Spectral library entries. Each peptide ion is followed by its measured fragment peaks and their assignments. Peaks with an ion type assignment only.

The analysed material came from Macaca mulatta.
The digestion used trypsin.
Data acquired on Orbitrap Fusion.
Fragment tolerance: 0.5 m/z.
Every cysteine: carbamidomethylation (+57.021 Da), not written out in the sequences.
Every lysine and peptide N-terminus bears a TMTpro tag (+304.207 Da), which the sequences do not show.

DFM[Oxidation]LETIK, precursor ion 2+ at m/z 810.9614
451.34 (1000) (y1)
801.98 (958) (prec-H2O^2)
665.47 (777) (y3)
1170.67 (538) (b7)
420.27 (512) (b1)
1201.78 (479) (y7)
1152.65 (477) (b7-H2O)
956.59 (450) (b5)
1057.60 (341) (b6)
907.64 (337) (y5)
564.44 (300) (y2)
539.34 (196) (a2)
Confidence: 0.99

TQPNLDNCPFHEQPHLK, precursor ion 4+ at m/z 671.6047
718.90 (1000) (y9^2)
534.31 (774) (b2)
745.42 (566) (b4)
564.41 (504) (y2)
913.91 (497) (y12^2)
451.32 (417) (y1)
624.32 (409) (b8^2)
570.99 (373) (y11^3)
707.31 (303) (b15^3)
943.92 (268) (b13^2)
535.32 (225) (b2 M+1)
855.97 (215) (y11^2)
973.55 (209) (b6)
799.39 (208) (y10^2)
565.40 (186) (y2 M+1)
717.38 (184) (a4 or y15^3)
596.81 (159) (y7^2)
974.49 (156) (b6 M+1)
798.45 (149) (y4)
Confidence: 0.99